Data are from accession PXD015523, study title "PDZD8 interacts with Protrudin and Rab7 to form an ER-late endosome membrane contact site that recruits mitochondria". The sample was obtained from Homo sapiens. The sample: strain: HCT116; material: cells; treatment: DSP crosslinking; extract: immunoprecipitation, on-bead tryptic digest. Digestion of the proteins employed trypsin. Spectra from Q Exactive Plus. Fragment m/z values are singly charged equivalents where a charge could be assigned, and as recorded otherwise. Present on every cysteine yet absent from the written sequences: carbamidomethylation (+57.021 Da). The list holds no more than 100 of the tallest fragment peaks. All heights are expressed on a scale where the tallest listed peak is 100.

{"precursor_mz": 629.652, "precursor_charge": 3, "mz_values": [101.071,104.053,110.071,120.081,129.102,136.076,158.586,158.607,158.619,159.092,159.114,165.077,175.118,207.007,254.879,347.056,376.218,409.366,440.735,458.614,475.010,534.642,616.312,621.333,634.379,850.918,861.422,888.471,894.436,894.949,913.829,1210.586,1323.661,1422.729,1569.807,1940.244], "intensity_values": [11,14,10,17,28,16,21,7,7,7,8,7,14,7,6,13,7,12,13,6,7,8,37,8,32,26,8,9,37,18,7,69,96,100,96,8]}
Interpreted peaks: 175.118 is y1 | 376.218 is y6²⁺ | 440.735 is y7²⁺ | 1210.586 is y11 | 1323.661 is y12 | 1422.729 is y13 | 1569.807 is y14 | 850.918 is y15²⁺ | 894.436 is y16²⁺ | 159.114 is a2 | 104.053 is imm M | 120.081 is imm F
Proposed sequence: VSMFVLGTGDEPPPERR
Probability: 99%
Molecular formula: C82H131N23O26S; Share of listed intensity explained: 63%; Backbone bonds with an ion: 9 of 16; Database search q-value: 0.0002; Precursor neutral mass: 1885.934 Da